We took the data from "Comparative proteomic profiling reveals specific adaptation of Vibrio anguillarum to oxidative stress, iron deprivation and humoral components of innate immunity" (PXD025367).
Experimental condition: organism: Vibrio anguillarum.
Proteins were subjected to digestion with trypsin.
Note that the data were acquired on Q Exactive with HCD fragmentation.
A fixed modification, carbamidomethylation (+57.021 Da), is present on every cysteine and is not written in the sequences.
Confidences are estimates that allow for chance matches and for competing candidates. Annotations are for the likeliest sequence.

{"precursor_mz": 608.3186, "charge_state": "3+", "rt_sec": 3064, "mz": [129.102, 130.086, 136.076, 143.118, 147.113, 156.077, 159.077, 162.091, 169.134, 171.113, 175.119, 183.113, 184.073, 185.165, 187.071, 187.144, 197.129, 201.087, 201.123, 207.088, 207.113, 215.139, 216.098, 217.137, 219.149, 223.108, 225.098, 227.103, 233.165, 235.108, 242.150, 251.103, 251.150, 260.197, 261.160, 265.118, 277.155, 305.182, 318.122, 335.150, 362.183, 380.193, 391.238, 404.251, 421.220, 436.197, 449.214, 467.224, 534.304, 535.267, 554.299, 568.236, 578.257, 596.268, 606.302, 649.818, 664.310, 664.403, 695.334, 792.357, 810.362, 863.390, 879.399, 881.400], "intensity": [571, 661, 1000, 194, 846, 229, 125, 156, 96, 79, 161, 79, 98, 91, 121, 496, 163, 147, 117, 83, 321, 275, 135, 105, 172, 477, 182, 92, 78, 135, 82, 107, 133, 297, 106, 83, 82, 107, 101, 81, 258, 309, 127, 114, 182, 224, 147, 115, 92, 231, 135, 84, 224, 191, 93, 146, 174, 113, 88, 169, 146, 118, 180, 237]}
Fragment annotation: 175.119 y_1 | 242.150 b_2 | 318.122 y_2-NH3 | 335.150 y_2 | 436.197 y_3 | 535.267 y_4 | 664.310 y_5 | 879.399 y_7
Proposed sequence: QLEFVTLISQEVTCR
Assignment confidence: 0.90
Modified residues: only the fixed ones | Mass error: +2.5 ppm | Intensity explained: 10% | Bond coverage: 7 of 14 | Precursor neutral mass: 1821.934 Da